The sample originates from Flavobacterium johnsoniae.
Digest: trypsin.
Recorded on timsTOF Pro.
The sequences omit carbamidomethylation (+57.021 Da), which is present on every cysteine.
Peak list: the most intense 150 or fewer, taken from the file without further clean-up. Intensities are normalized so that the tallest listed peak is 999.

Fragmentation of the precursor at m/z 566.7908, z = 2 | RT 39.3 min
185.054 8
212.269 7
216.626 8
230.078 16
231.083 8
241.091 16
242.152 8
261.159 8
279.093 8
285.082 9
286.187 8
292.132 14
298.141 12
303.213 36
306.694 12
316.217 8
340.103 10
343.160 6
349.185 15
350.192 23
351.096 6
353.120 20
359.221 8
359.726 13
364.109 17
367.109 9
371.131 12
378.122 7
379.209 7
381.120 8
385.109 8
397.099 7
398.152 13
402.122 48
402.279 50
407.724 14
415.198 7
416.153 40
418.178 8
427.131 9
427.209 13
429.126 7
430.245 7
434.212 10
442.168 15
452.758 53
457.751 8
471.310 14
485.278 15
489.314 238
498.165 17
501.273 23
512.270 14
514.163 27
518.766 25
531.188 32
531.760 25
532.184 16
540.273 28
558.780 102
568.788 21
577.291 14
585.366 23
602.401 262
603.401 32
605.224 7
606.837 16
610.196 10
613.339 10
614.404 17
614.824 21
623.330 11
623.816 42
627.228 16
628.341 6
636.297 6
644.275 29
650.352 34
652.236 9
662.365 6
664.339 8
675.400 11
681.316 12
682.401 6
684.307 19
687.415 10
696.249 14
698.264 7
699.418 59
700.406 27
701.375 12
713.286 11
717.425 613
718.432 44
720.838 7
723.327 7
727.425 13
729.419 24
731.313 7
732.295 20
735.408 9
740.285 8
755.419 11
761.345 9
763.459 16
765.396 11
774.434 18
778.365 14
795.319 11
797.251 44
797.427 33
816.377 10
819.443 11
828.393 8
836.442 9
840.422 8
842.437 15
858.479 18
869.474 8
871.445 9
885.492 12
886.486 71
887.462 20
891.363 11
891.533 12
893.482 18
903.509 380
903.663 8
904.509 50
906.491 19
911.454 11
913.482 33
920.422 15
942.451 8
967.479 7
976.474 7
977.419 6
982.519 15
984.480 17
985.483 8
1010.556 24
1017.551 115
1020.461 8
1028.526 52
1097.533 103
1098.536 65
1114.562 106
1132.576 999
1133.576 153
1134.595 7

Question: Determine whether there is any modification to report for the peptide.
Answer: Nope.

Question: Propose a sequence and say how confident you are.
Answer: DNWDLSVKR
Est. probability: 99%
Other candidates: none

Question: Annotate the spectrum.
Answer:
| m/z | ion |
|---|---|
| 303.213 | y2 |
| 402.279 | y3 |
| 489.314 | y4 |
| 602.401 | y5 |
| 717.425 | y6 |
| 359.221 | y6++ |
| 903.509 | y7 |
| 1017.551 | y8 |
| 230.078 | b2 |
| 416.153 | b3 |
| 531.188 | b4 |
| 644.275 | b5 |
| 731.313 | b6 |
| 286.187 | y2-NH3 |
| 471.310 | y4-H2O |
| 585.366 | y5-NH3 |
| 699.418 | y6-H2O |
| 700.406 | y6-NH3 |
| 885.492 | y7-H2O |
| 886.486 | y7-NH3 |
| 398.152 | b3-H2O |
| 514.163 | b4-NH3 |
| 713.286 | b6-H2O |
| 1132.576 | parent |
| 415.198 | int(WDL) |
| 603.401 | y5 M+1 |
| 718.432 | y6 M+1 |
| 904.509 | y7 M+1 |
| 1133.576 | parent M+1 |

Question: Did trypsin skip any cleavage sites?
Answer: 1; cleavage was missed after K8.

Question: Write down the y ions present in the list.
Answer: y2, y3, y4, y5, y6, y7 and y8.

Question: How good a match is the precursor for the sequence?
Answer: Theoretical m/z = 566.7909, thus error = -0.2 ppm.